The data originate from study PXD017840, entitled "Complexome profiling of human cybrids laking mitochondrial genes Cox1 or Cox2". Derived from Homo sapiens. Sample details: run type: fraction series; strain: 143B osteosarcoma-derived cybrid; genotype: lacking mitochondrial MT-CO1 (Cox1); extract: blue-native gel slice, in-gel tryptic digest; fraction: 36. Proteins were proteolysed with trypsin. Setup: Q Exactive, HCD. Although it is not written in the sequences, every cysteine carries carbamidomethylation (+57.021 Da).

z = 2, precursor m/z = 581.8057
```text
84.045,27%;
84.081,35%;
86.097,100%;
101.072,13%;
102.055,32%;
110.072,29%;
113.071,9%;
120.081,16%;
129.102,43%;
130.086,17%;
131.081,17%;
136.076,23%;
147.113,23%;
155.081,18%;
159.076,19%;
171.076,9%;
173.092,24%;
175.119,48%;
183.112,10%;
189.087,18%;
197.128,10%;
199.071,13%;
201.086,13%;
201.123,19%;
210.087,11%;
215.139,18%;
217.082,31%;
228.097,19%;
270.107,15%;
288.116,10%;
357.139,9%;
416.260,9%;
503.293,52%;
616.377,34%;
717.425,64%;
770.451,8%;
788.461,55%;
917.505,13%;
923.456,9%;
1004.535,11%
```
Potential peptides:
- ASSEATISQLR [99%]
Modifications: none
Precursor error: -1.8 ppm
Intensity explained: 77%
Cleavages seen: 8 of 10
Protein: Early endosome antigen 1 (EEA1, Q15075)
Protein positions: 263-273
Organism: Homo sapiens
Precursor neutral mass: 1161.597 Da
Marked peaks: immonium E-H2O = 84.05 | immonium L/I = 86.10 | immonium Q = 101.07 | immonium E = 102.06 | a2 = 131.08 | internal AT-H2O = 155.08 | b2 = 159.08 | internal AT = 173.09 | y1 = 175.12 | internal IS-H2O = 183.11 | internal SE-CO = 189.09 | internal TI-H2O = 197.13 | internal SE-H2O = 199.07 | internal EA = 201.09 | internal IS = 201.12 | internal TI = 215.14 | internal SE = 217.08 | b3-H2O = 228.10 | internal SEA-H2O = 270.11 | internal SEA = 288.12 | b4-H2O = 357.14 | y3 = 416.26 | y4 = 503.29 | y5 = 616.38 | y6 = 717.43 | y7-H2O = 770.45 | y7 = 788.46 | y8 = 917.51 | y9 = 1004.54